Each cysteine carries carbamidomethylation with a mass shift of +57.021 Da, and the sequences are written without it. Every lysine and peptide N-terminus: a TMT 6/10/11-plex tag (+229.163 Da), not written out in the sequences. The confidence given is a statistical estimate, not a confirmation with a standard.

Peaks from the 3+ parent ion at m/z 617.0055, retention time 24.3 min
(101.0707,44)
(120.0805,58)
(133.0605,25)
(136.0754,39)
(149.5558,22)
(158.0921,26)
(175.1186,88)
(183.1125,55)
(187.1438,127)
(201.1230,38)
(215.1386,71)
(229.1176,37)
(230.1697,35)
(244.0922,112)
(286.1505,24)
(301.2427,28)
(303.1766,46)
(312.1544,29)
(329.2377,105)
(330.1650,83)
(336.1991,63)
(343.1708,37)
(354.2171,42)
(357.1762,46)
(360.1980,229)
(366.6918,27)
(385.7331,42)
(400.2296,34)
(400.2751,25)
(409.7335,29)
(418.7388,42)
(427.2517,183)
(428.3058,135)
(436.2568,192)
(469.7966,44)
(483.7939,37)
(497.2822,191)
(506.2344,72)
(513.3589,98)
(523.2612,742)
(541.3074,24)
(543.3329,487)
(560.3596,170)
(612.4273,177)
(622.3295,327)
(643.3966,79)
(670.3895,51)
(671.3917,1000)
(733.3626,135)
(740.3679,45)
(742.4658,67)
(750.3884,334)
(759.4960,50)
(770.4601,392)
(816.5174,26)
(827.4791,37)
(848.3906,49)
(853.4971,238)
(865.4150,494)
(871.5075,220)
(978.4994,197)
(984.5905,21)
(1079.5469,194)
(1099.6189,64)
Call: VVDQVTLDQVYGGAR [very strong, 99%]
Precursor mass error: +0.1 ppm | Bonds covered: 13 of 14 | Source protein: Citrate synthase (CTHT_0008530, G0S029) | Protein's organism: Chaetomium thermophilum | Order not shown by the fragments: G13-A14
Interpreted peaks: {"101.0707": "immonium Q", "136.0754": "immonium Y", "158.0921": "y1-NH3", "175.1186": "y1", "183.1125": "internal VT-H2O", "187.1438": "internal TL-CO", "201.1230": "internal VT", "215.1386": "internal TL", "229.1176": "internal LD", "230.1697": "tag ion", "244.0922": "internal DQ", "286.1505": "y3-NH3", "301.2427": "a1", "303.1766": "y3", "312.1544": "internal TLD-H2O", "329.2377": "b1", "330.1650": "internal TLD", "343.1708": "y4-NH3", "357.1762": "internal LDQ", "360.1980": "y4", "428.3058": "b2", "506.2344": "y5-NH3", "523.2612": "y5", "543.3329": "b3", "622.3295": "y6", "643.3966": "a4", "671.3917": "b4", "733.3626": "y7-NH3", "742.4658": "a5", "750.3884": "y7", "770.4601": "b5", "848.3906": "y8-NH3", "853.4971": "b6-H2O", "865.4150": "y8", "871.5075": "b6", "978.4994": "y9", "984.5905": "b7", "1079.5469": "y10", "1099.6189": "b8"}

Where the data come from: Sample origin: Thermochaetoides thermophila. Sample conditions: strain: CGMCC 3.17990; material: mycelium; medium: CCM medium; time: 3 days growth; temperature: 30, 50 and 55 °C mixed in one TMT set; fraction: 2. The protease here was trypsin. Spectra from Q Exactive Plus, fragmentation method HCD.